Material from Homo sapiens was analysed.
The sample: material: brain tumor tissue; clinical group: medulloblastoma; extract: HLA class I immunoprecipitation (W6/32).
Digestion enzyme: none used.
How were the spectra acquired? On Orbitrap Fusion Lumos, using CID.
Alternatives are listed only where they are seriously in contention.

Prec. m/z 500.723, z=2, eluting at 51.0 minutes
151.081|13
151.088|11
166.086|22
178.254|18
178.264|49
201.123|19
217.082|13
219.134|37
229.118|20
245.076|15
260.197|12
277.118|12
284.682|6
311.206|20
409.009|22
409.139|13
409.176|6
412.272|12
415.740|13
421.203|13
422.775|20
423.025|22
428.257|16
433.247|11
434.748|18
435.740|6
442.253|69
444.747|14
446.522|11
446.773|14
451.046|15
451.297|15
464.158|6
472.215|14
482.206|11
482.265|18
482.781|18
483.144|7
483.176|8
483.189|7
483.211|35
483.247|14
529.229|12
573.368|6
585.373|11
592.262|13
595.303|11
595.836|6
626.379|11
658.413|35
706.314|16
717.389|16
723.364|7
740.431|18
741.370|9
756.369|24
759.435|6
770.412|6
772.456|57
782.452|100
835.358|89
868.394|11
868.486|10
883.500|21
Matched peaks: 166.086 [y1], 529.229 [y4], 756.369 [y6], 245.076 [b2], 472.215 [b4], 706.314 [b6], 835.358 [b7], 277.118 [y2-H2O], 409.176 [b7-H2O++], 217.082 [a2]
Hits:
1. DEARFSEF: probable, 95%
Mods: none; Cleavages seen: 4 of 7; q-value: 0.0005; Source protein: E3 ubiquitin-protein ligase ZNF598 (ZNF598, Q86UK7); Species: Homo sapiens; Residues whose order the peaks leave open: D1-E2, A3-R4, F5-S6